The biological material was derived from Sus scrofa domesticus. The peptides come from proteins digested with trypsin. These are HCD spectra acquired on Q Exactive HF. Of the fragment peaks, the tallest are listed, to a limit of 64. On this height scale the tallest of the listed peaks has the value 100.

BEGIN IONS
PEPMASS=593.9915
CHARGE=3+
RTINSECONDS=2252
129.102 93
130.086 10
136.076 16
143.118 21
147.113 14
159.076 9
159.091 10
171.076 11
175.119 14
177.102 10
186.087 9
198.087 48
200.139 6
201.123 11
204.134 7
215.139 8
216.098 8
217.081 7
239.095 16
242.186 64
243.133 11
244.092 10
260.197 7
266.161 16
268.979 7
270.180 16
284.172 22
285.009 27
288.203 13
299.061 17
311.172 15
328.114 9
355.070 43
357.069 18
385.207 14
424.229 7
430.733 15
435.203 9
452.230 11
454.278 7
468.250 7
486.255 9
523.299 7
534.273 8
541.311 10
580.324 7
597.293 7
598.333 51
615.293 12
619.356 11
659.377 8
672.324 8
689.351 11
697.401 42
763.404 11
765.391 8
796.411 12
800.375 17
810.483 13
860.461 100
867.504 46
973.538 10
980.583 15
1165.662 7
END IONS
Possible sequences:
#1 (cam)-VLDTEGQLGLVGSGLHK (0.75)
#2 other (0.25)
Precursor neutral mass: 1778.953 Da
Explained peaks:
129.102 a1
130.086 y1-NH3
147.113 y1
186.087 internal GQ
217.081 internal DT
242.186 a2
266.161 y2-H2O
270.180 b2
284.172 y2
385.207 b3
454.278 y4
468.250 b4-H2O
486.255 b4
523.299 y5-H2O
541.311 y5
580.324 y6-H2O
597.293 b5-H2O
598.333 y6
615.293 b5
672.324 b6
697.401 y7
800.375 b7
810.483 y8
867.504 y9
980.583 y10
1165.662 y12